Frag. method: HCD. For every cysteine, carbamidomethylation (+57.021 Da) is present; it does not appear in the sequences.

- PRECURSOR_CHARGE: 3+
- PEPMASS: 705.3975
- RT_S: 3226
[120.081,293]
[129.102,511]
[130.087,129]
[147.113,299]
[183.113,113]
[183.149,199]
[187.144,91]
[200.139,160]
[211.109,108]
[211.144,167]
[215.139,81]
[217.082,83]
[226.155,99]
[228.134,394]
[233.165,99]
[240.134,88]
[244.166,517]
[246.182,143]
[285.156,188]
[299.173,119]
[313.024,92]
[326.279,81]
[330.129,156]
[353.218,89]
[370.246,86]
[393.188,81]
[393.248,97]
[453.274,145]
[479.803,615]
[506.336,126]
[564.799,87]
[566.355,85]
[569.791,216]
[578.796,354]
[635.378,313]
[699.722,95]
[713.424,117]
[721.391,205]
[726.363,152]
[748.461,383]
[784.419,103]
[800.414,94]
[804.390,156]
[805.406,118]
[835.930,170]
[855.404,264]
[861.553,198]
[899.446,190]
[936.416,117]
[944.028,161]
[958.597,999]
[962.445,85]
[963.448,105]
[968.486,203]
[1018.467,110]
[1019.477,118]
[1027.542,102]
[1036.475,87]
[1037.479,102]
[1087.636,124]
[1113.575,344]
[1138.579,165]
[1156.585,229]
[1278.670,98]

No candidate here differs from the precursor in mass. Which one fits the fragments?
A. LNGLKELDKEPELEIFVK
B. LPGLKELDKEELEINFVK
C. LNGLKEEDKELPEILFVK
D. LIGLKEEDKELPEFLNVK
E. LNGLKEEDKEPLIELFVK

Best fit: E
How many b and y ions does each candidate match? 9 for A, 4 for B, 16 for C, 2 for D and 18 for E.

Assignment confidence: firm
Fragment annotation: 120.081 -> imm F; 129.102 -> y1-H2O+; 130.087 -> y1-NH3+; 147.113 -> y1+; 183.149 -> int PL-CO; 200.139 -> a2+; 211.109 -> b2-NH3+; 211.144 -> int PL; 228.134 -> b2+; 246.182 -> y2+; 285.156 -> b3+; 393.248 -> y3+; 453.274 -> int EPLI; 479.803 -> y8++; 506.336 -> y4+; 566.355 -> int PLIEL; 569.791 -> b10-H2O++; 578.796 -> b10++; 635.378 -> y5+; 699.722 -> precursor-NH3+++; 713.424 -> int PLIELF; 748.461 -> y6+; 784.419 -> b7+; 861.553 -> y7+; 899.446 -> b8+; 944.028 -> y16++; 958.597 -> y8+; 1027.542 -> b9+; 1087.636 -> y9+; 1138.579 -> b10-H2O+; 1156.585 -> b10+